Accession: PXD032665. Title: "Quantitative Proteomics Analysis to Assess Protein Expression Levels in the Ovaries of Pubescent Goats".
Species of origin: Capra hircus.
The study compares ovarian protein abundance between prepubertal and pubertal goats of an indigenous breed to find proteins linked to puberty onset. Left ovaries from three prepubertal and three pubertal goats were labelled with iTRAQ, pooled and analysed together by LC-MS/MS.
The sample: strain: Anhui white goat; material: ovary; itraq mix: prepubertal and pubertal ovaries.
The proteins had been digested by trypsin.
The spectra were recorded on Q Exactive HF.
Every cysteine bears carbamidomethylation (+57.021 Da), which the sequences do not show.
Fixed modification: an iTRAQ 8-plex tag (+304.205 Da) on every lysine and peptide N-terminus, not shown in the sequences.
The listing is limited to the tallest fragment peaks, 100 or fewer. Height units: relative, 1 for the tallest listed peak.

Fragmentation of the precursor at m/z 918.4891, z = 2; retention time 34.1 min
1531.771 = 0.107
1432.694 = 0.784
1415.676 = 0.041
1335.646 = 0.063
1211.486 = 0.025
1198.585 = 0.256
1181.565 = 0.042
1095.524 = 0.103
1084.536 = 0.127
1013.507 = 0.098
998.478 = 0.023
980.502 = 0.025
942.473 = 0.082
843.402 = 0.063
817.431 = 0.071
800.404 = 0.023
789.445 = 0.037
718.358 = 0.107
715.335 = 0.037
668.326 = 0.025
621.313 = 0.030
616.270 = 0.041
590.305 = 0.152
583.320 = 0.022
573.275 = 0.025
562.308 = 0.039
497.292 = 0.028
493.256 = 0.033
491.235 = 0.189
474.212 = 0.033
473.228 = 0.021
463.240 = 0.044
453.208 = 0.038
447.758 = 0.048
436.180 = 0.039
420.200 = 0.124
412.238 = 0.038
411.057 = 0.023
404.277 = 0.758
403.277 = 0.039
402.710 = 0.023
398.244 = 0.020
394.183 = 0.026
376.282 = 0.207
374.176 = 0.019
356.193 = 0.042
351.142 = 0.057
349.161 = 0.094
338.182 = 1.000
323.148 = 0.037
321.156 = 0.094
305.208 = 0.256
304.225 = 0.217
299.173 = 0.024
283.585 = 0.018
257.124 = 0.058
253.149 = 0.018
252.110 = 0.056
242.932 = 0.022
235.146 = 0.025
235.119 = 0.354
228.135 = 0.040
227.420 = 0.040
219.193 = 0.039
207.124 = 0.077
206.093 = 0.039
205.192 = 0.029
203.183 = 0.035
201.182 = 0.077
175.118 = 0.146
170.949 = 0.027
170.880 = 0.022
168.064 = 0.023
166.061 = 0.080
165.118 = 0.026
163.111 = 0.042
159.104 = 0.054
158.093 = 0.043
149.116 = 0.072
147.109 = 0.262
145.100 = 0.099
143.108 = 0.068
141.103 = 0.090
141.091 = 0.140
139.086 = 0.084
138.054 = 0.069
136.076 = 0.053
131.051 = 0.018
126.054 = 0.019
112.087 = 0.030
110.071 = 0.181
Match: VPHNAAVQVYDYR, probability 0.99
Modified residues: only the fixed ones | Molecular formula: C76[13C]7H126N23[15N]O23 | Mass error: +0.2 ppm | Cleavages seen: 12 of 12 | Organism: Capra hircus | Precursor neutral mass: 1834.964 Da | Residues whose order the peaks leave open: none
Matched peaks: Imm-H 110.071; Imm-R-NH3 112.087; Imm-Y 136.076; y1-NH3 158.093; y1 175.118; internal-PH-CO 207.124; internal-VQ 228.135; internal-PH 235.119; internal-HN 252.110; internal-NAA 257.124; internal-AVQ 299.173; y2-NH3 321.156; internal-HNA 323.148; y2 338.182; internal-PHN 349.161; internal-NAAV 356.193; a1 376.282; internal-HNAA 394.183; b1 404.277; internal-PHNA 420.200; y3-NH3 436.180; b6^2 447.758; y3 453.208; internal-PHNAA 491.235; b7^2 497.292; internal-PHNAAV 590.305; y4 616.270; y11^2 668.326; y5 715.335; y6 843.402; y7 942.473; y8 1013.507; y9 1084.536; y10-NH3 1181.565; y10 1198.585; y11 1335.646; y12-NH3 1415.676; y12 1432.694